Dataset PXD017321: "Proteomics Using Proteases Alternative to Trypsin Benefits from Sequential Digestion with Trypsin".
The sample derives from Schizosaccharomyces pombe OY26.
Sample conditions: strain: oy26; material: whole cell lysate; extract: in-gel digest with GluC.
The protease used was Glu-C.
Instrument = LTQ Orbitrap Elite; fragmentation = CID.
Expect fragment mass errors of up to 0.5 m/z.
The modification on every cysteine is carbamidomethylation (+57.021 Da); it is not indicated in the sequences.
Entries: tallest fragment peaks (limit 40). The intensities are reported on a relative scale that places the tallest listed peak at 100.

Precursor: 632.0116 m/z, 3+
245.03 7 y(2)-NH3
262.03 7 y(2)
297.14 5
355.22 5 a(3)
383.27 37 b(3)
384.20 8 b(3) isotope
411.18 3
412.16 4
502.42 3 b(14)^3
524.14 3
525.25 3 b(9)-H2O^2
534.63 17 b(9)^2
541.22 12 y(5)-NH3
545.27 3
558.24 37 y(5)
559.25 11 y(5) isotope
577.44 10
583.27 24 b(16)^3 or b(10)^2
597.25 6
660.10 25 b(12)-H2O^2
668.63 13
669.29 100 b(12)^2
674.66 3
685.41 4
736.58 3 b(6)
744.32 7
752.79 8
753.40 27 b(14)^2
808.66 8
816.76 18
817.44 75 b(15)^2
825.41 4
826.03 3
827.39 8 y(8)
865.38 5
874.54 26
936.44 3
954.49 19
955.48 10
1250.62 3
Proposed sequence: RILPKQPSFPTAPAQNE
Certainty: good
Precursor mass error: +1.1 ppm; Share of listed intensity explained: 71%; Bond coverage: 6 of 16; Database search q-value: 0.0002; Order not shown by the fragments: R1-L3, P4-Q6, P7-F9, P10-A12, P13-A14, N16-E17